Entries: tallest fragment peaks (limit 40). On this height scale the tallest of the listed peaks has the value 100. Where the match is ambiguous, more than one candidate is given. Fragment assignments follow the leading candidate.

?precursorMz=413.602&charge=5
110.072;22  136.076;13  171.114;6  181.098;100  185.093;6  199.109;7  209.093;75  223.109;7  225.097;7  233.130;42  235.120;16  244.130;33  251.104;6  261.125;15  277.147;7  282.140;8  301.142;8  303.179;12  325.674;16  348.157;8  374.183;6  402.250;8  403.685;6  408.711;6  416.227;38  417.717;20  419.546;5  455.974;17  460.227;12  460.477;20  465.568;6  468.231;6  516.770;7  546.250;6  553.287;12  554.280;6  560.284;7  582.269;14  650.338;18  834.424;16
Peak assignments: y4 (416.23), y5 (553.29), y5^2+ (277.15), y6 (650.34), y6^2+ (325.67), y8 (834.42), y8^2+ (417.72), y10^2+ (516.77), y11^2+ (560.28), y12^3+ (419.55), y8-H2O^2+ (408.71), b2-H2O (209.09), a2 (199.11), int SP (185.09), int YS-CO (223.11), int HS (225.10), int PY-CO (233.13), int PH (235.12), int YS (251.10), int PY (261.13), int PYS (348.16), int PYSPH (582.27), Imm-H (110.07), Imm-Y (136.08)
Ranking:
1. Q(+0.98)PPYSPHHSPTPSPHGSPR (prob. 85%)
Modified residues: deamidation on Q1
Formula: C91H130N28O28
Explained intensity: 60%
Backbone bonds with an ion: 7 of 18
From protein: Nuclear factor of activated T-cells, cytoplasmic 1 (NFATC1, O95644)
Location: 274-292
Protein's organism: Homo sapiens
Measured neutral mass: 2062.974 Da
Residues the ladder does not order: Q1-H7, P10-T11, P12-S13, G16-R19

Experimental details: Source organism: Homo sapiens. The protein sample was treated with trypsin for digestion. Dissociation method: HCD.